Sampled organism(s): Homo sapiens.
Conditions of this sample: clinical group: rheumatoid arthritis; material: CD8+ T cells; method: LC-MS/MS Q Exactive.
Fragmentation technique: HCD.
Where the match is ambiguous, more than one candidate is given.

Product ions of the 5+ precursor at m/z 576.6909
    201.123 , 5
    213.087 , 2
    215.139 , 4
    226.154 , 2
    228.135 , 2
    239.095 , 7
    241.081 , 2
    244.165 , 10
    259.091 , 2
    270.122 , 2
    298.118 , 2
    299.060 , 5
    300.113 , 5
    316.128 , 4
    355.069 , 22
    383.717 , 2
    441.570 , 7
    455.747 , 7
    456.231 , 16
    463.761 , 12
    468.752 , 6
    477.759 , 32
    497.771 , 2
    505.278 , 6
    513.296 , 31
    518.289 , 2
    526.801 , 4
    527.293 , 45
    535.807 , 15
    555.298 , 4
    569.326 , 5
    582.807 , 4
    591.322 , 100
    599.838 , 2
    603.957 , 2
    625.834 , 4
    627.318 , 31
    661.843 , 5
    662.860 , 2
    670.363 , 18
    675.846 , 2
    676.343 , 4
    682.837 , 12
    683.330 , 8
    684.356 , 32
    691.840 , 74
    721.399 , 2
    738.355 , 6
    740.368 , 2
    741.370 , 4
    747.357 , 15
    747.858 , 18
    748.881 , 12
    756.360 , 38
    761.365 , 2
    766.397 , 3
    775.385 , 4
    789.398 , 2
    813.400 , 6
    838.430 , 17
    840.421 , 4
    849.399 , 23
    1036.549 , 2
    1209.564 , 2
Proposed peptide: REIRPNSTVQWEEVC[Carbamidomethyl]RPWVSGHR selected as M+1 [0.90]
Modified residues: carbamidomethylation on C15
Share of listed intensity explained: 72%
Taxon: Homo sapiens
Neutral mass: 2878.418 Da (M+1 peak)
Assignments: 201.123 int TV, 228.135 int VQ, 241.081 int EE-H2O, 259.091 int EE, 298.118 int WE-H2O, 316.128 int WE, 383.717 b6^2, 456.231 y4, 468.752 b8-H2O^2, 477.759 b8^2, 497.771 y8^2, 518.289 b9-H2O^2, 527.293 b9^2, 555.298 y5, 582.807 b10-NH3^2, 591.322 b10^2, 627.318 y10^2, 675.846 b11-NH3^2, 676.343 b11-NH3^2+i, 682.837 y11-H2O^2, 683.330 y11-NH3^2, 684.356 b11^2, 691.840 y11^2, 740.368 b12-NH3^2, 747.357 y12-H2O^2, 747.858 y12-H2O^2+i, 748.881 b12^2, 756.360 y12^2, 775.385 b18^3, 813.400 b13^2, 838.430 y7, 849.399 y13^2, 1036.549 b9-NH3